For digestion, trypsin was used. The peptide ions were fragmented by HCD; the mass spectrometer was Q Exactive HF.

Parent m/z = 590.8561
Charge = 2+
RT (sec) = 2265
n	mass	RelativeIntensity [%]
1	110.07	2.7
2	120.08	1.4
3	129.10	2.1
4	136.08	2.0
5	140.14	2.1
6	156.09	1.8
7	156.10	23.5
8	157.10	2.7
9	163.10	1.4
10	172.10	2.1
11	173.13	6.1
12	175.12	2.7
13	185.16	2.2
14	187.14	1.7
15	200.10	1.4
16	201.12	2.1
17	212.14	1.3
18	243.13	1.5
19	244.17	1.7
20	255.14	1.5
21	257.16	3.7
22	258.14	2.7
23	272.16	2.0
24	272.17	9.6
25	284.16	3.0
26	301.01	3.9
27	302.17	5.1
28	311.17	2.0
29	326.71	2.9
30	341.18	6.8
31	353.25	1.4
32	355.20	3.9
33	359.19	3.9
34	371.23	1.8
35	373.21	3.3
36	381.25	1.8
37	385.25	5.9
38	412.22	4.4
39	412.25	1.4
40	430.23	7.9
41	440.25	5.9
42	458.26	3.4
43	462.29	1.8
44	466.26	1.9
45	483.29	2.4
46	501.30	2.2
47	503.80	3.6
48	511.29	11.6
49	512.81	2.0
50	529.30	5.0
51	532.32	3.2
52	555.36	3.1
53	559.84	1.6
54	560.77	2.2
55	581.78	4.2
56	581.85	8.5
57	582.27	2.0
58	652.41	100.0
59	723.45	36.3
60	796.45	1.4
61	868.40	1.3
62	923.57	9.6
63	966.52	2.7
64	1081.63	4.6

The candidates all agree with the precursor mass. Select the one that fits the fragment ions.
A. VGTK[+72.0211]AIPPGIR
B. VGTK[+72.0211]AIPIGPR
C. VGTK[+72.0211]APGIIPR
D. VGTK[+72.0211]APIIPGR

Answer: C
b and y ions matched to peaks: 13 for A, 14 for B, 16 for C and 14 for D.

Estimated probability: 90%
Ions assigned: {"175.12": "y1", "272.17": "y2", "385.25": "y3", "555.36": "y5", "652.41": "y6", "326.71": "y6++", "723.45": "y7", "923.57": "y8", "462.29": "y8++", "512.81": "y9++", "1081.63": "y10", "157.10": "b2", "258.14": "b3", "458.26": "b4", "529.30": "b5", "796.45": "b8", "255.14": "y2-NH3", "532.32": "y10-H2O++", "440.25": "b4-H2O", "511.29": "b5-H2O", "129.10": "a2", "501.30": "a5", "581.85": "precursor-H2O++", "284.16": "TK[+72.0211]-H2O internal", "302.17": "TK[+72.0211] internal", "341.18": "GTK[+72.0211]-H2O internal", "355.20": "TK[+72.0211]A-H2O internal", "359.19": "GTK[+72.0211] internal", "373.21": "TK[+72.0211]A internal", "381.25": "PGII internal", "430.23": "GTK[+72.0211]A internal"}